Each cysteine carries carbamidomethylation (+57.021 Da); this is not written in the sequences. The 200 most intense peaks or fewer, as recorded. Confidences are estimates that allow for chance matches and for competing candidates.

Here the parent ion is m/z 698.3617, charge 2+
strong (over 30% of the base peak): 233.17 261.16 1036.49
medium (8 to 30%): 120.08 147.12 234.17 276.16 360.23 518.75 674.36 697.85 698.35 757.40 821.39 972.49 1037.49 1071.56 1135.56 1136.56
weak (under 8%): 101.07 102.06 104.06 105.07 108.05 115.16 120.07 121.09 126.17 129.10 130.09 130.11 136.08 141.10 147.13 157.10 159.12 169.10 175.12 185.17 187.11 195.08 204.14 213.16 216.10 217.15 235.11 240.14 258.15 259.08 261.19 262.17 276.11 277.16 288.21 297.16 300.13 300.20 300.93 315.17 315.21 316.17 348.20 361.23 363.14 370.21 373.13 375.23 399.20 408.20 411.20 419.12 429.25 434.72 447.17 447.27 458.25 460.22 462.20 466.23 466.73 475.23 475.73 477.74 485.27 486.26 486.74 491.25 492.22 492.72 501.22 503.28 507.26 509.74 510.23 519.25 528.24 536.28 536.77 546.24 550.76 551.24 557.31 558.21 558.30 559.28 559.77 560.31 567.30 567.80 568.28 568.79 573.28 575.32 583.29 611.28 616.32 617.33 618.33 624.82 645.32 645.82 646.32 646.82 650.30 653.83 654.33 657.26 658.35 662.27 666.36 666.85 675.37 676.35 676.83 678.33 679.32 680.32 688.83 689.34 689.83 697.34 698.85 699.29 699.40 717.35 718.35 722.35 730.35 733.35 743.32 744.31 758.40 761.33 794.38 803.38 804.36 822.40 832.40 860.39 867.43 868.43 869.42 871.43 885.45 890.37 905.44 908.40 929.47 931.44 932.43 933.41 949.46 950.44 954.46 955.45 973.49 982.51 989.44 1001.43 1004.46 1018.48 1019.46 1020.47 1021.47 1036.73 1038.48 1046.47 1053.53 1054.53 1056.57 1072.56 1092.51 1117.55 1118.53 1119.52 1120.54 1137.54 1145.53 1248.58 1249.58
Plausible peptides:
1) FIVSQM(ox)GGGQVEK (99%)
Modified residues: oxidation on M6
Chemical formula: C60H98N16O20S
Theoretical neutral mass: 1394.6864 Da
Matched intensity: 78%
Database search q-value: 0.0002
From protein: Methionine--tRNA ligase (metS, A0A1D2KGM5)
Position in protein: 533-545
Taxon: Brochothrix thermosphacta
Measured neutral mass: 1394.709 Da
Order not shown by the fragments: none
Peak identities:
147.12 y1
276.16 y2
375.23 y3
503.28 y4
560.31 y5
617.33 y6
674.36 y7
821.39 y8
411.20 y8++
949.46 y9
475.23 y9++
1036.49 y10
518.75 y10++
1135.56 y11
568.28 y11++
624.82 y12++
261.16 b2
360.23 b3
447.27 b4
129.10 y1-H2O
130.09 y1-NH3
258.15 y2-H2O
486.26 y4-NH3
757.40 y8-CH4SO
803.38 y8-H2O
804.36 y8-NH3
885.45 y9-CH4SO
932.43 y9-NH3
466.23 y9-H2O++
972.49 y10-CH4SO
1018.48 y10-H2O
1019.46 y10-NH3
486.74 y10-CH4SO++
509.74 y10-H2O++
510.23 y10-NH3++
1071.56 y11-CH4SO
1117.55 y11-H2O
1118.53 y11-NH3
536.28 y11-CH4SO++
559.28 y11-H2O++
559.77 y11-NH3++
429.25 b4-H2O
558.30 b5-NH3
1004.46 b10-NH3
1056.57 b11-CH4SO
233.17 a2
159.12 internal-VS-CO
169.10 internal-VS-H2O
185.17 internal-IV-CO
187.11 internal-VS
213.16 internal-IV
216.10 internal-SQ
276.11 internal-QM(ox)
297.16 internal-VSQ-H2O
300.13 internal-GGGQ
300.20 internal-IVS
315.17 internal-VSQ
363.14 internal-SQM(ox)
101.07 imm. Q
102.06 imm. E
104.06 imm. M
120.08 imm. F
121.09 imm. F 13C
130.11 y1-H2O 13C
234.17 a2 13C
262.17 b2 13C
277.16 y2 13C
316.17 internal-VSQ 13C
361.23 b3 13C
466.73 y9-H2O++ 13C
519.25 y10++ 13C
568.79 y11++ 13C
675.37 y7 13C
758.40 y8-CH4SO 13C
822.40 y8 13C
973.49 y10-CH4SO 13C
1020.47 y10-NH3 13C
1037.49 y10 13C
1072.56 y11-CH4SO 13C
1136.56 y11 13C

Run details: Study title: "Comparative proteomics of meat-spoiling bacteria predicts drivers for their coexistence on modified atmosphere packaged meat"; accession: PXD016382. Conditions of this sample: material: bacterial cells; medium: meat simulation medium; time: exponential growth phase. The protease here was trypsin. The fragmentation method was HCD, and the measurements were made on Q Exactive HF-X.